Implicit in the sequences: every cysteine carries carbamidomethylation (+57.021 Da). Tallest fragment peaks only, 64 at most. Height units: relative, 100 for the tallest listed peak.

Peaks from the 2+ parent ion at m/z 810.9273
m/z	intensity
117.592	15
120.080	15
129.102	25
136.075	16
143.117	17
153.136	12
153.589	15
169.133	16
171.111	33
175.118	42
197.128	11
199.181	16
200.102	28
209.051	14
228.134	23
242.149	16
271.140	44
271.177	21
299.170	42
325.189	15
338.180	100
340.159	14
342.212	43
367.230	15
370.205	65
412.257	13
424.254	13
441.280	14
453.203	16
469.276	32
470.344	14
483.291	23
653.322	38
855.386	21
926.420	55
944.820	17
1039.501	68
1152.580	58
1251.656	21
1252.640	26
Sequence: VAGAAVIIASDISDYR - confident
Molecular formula: C71H117N19O24 | Precursor mass error: -7.3 ppm | Bonds covered: 12 of 15 | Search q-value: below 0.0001 | Protein match: Threonine 3-dehydrogenase, NAD(P)-binding (tdh, A0A0K2GJ09) | Taxon: Nitrospira moscoviensis | Residues the ladder does not order: V1-A2, S10-D11, I12-S13
Assignments:
338.180: y_2
1039.501: y_9
370.205: b_5
1152.580: y_10
926.420: y_8
271.140: internal AGAA
342.212: a_5
175.118: y_1
299.170: b_4
653.322: y_5
171.111: b_2
469.276: b_6
200.102: internal AGA
228.134: b_3
1251.656: y_11
271.177: a_4
855.386: y_7
143.117: a_2
136.075: immonium Y
453.203: y_3
242.149: internal AAV
441.280: a_6

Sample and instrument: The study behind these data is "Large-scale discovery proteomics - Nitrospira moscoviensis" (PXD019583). The material is from Nitrospira moscoviensis. The sample: run type: fraction series; strain: M-1; genome: NZ_CP011801.1; material: cells; medium: NOB mineral salts medium with nitrite; setting: membrane bioreactor, steady state; extract: soluble protein fraction, high pH reversed-phase fractionated; fraction: high pH fraction 8. The proteins were cleaved with trypsin. Recorded on Q Exactive.